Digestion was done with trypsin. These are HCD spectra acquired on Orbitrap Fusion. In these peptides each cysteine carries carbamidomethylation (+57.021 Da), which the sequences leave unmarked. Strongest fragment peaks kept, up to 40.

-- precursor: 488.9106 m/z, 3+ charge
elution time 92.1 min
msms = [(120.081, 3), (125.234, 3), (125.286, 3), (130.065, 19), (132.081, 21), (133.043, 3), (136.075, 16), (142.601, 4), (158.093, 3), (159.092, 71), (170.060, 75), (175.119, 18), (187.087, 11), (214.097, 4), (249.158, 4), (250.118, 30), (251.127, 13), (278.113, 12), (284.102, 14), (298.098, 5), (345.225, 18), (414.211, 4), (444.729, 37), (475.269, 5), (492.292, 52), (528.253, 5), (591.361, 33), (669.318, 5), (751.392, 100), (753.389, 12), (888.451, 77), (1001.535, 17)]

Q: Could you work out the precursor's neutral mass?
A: 1463.710 Da. Working: subtract the proton mass 1.00728 from the m/z, then multiply by 3.

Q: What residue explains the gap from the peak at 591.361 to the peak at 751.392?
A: The gap comes to 160.031. The residue that fits is cysteine (C) with carbamidomethylation, residue mass 160.031.

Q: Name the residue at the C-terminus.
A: The residue is arginine (R).

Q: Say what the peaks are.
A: 175.119 -> y1 +R | 345.225 -> y3 +GI | 492.292 -> y4 +F | 591.361 -> y5 +V | 751.392 -> y6 +C | 888.451 -> y7 +H | 444.729 -> y7^2+ | 1001.535 -> y8 +I | 158.093 -> y1-17 | 475.269 -> y4-17 | 284.102 -> b2-17 | 250.118 -> int(NY-28) | 278.113 -> int(NY) | 298.098 -> int(HC) | 414.211 -> int(YIH) | 528.253 -> int(NYIH) | 120.081 -> imm(F) | 133.043 -> imm(C(cam)) | 136.075 -> imm(Y) | 159.092 -> imm(W)

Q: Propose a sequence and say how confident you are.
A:
1) WNYIHCVFGIR 99%

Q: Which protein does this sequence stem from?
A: Sestrin-2 (SESN2, P58004), residues 394 to 404.

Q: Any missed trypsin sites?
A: Count: 0.

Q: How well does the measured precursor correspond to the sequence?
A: Taking 488.9117 as the calculated m/z, the error equals -2.2 ppm.

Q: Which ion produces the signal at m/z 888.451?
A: m/z 888.451 is due to y7, that is, the last 7 residues (HCVFGIR), charge 1+.